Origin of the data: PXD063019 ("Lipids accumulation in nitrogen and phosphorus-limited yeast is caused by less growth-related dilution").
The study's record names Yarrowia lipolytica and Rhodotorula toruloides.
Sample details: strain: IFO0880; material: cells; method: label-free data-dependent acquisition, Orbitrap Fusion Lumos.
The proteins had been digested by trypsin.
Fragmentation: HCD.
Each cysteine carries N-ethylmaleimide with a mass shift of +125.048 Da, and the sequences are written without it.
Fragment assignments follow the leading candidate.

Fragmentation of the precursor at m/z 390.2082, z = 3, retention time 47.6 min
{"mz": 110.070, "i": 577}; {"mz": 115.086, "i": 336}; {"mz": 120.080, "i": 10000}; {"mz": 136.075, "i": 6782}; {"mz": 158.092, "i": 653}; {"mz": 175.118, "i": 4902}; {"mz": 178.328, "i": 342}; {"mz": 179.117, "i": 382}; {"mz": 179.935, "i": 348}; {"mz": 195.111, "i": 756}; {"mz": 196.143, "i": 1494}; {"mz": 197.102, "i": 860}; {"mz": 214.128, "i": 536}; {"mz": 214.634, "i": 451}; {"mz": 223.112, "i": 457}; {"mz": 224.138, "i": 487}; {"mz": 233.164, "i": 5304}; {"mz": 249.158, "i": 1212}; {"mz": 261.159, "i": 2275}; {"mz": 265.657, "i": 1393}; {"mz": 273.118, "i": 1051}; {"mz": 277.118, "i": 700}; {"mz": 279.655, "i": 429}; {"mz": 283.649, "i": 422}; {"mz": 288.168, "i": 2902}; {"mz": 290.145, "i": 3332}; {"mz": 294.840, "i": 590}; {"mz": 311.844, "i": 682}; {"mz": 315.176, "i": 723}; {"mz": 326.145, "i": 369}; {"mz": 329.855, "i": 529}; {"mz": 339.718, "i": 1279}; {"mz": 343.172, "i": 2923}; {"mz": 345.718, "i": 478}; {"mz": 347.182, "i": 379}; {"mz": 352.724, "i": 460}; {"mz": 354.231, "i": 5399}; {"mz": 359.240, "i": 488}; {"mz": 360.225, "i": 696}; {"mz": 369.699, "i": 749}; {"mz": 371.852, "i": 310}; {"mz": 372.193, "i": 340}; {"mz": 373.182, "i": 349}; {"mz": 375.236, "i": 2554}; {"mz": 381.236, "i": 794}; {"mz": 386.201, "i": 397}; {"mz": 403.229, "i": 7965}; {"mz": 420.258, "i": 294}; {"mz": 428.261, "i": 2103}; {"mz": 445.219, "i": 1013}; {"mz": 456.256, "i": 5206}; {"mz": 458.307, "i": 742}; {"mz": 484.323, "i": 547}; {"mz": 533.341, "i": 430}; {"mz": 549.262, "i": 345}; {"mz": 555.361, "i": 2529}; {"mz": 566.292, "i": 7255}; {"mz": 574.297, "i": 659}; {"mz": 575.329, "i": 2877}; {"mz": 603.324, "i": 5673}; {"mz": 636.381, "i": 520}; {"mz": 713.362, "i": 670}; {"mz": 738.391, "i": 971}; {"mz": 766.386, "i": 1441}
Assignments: 120.080 = immonium F, 136.075 = immonium Y, 158.092 = y1-NH3, 175.118 = y1, 197.102 = b2-NH3, 214.128 = b2, 233.164 = int. LF-CO, 261.159 = int. LF, 273.118 = y2-NH3, 283.649 = y4²⁺, 290.145 = y2, 315.176 = a3, 326.145 = b3-NH3, 343.172 = b3, 386.201 = y3-NH3, 403.229 = y3, 428.261 = a4, 456.256 = b4, 549.262 = y4-NH3, 566.292 = y4, 575.329 = a5, 603.324 = b5, 713.362 = y5, 738.391 = a6, 766.386 = b6
Candidate sequences: {"GRELFYIDR": 0.99}
Mods: none
Chemical formula: C53H81N15O15
Monoisotopic mass: 1167.6037 Da
Precursor error: -0.8 ppm
Matched intensity: 68%
Bonds covered: 7 of 8
Order taken from the database: G1-R2